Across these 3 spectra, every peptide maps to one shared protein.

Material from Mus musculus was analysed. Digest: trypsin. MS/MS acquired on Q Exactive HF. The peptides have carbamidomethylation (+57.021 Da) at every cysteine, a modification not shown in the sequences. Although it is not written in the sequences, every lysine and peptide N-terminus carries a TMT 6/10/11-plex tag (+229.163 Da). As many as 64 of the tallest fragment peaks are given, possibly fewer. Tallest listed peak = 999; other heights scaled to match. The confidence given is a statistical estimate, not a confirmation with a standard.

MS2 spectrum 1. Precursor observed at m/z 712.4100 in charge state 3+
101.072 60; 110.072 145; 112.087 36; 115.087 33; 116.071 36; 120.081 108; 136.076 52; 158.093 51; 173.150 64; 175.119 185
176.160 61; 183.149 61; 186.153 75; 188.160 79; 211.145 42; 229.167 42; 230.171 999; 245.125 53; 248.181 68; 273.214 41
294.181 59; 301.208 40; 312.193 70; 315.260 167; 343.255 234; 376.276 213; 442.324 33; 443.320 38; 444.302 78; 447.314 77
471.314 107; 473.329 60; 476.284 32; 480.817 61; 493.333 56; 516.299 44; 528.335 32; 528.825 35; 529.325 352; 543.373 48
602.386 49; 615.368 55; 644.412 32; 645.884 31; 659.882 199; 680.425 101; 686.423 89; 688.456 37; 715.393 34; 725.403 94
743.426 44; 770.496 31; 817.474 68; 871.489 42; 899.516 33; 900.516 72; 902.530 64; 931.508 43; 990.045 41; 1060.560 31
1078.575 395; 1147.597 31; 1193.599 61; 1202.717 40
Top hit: LQGGKDFNMPLTISR
ID confidence: 0.99
Not ruled out: n/a
Explained peaks: 175.119 = y1, 476.284 = y4, 686.423 = y6, 931.508 = y8, 1078.575 = y9, 1193.599 = y10, 343.255 = b1, 471.314 = b2, 528.335 = b3, 529.325 = b6 2+, 659.882 = b8 2+, 725.403 = b9 2+, 158.093 = y1-NH3, 245.125 = y2-NH3, 1060.560 = y9-H2O, 315.260 = a1, 443.320 = a2, 183.149 = int PL-CO, 211.145 = int PL, 294.181 = int PLT-H2O, 312.193 = int PLT, 101.072 = imm Q, 112.087 = imm R-NH3, 120.081 = imm F, 230.171 = intact tag

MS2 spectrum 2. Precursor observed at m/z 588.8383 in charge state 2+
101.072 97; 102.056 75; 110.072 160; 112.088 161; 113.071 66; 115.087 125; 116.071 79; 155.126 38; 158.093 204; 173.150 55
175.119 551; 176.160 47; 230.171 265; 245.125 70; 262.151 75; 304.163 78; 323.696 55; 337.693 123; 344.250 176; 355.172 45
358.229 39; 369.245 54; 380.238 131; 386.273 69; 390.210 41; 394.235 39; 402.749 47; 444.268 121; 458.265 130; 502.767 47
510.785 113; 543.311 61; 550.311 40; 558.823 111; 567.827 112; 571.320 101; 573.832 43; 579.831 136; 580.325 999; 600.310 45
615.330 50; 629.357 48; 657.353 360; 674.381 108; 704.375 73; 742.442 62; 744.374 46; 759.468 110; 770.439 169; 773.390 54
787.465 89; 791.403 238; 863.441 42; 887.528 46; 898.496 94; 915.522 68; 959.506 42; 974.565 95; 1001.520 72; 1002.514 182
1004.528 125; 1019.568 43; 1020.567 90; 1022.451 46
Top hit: RSSNLQSR
ID confidence: 0.99
Not ruled out: n/a
Explained peaks: 175.119 = y1, 262.151 = y2, 390.210 = y3, 704.375 = y6, 791.403 = y7, 386.273 = b1, 674.381 = b4, 337.693 = b4 2+, 787.465 = b5, 394.235 = b5 2+, 915.522 = b6, 458.265 = b6 2+, 158.093 = y1-NH3, 245.125 = y2-NH3, 600.310 = y5-NH3, 773.390 = y7-H2O, 543.311 = b3-NH3, 657.353 = b4-NH3, 770.439 = b5-NH3, 898.496 = b6-NH3, 759.468 = a5, 887.528 = a6, 579.831 = parent-H2O 2+, 580.325 = parent-NH3 2+, 101.072 = imm Q, 112.088 = imm R-NH3, 230.171 = intact tag

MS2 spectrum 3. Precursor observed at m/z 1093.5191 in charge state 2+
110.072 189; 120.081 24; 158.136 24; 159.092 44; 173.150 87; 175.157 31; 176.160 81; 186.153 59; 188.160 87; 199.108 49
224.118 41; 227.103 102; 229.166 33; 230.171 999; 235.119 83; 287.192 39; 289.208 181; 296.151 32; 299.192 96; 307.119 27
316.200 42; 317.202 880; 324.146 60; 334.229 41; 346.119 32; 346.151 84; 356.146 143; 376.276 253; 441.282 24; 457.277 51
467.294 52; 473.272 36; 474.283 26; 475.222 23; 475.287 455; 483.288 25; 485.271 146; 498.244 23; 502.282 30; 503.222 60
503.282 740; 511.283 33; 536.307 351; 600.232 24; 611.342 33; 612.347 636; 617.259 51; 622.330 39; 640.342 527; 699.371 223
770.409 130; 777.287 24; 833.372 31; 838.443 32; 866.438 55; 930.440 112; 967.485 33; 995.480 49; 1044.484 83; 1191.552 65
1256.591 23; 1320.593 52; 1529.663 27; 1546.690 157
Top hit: SWHPEEFNCAYCK
ID confidence: 0.99
Not ruled out: n/a
Explained peaks: 376.276 = y1, 536.307 = y2, 699.371 = y3, 770.409 = y4, 930.440 = y5, 1044.484 = y6, 1191.552 = y7, 1320.593 = y8, 1546.690 = y10, 317.202 = b1, 503.282 = b2, 640.342 = b3, 866.438 = b5, 995.480 = b6, 498.244 = b6 2+, 1256.591 = b8, 1529.663 = y10-NH3, 833.372 = y11-H2O 2+, 485.271 = b2-H2O, 622.330 = b3-H2O, 289.208 = a1, 475.287 = a2, 612.347 = a3, 838.443 = a5, 967.485 = a6, 199.108 = int PE-CO, 227.103 = int PE, 235.119 = int HP, 296.151 = int WH-CO, 324.146 = int WH, 346.119 = int NCA, 356.146 = int PEE, 617.259 = int PEEFN, 777.287 = int PEEFNC, 110.072 = imm H, 120.081 = imm F, 159.092 = imm W, 230.171 = intact tag

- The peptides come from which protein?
  LIM domain-binding protein 3 (Ldb3, Q9JKS4).

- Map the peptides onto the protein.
  LQGGKDFNMPLTISR (17-31), RSSNLQSR (263-270), SWHPEEFNCAYCK (565-577).

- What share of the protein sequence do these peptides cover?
  5%, that is 36 of 723 residues.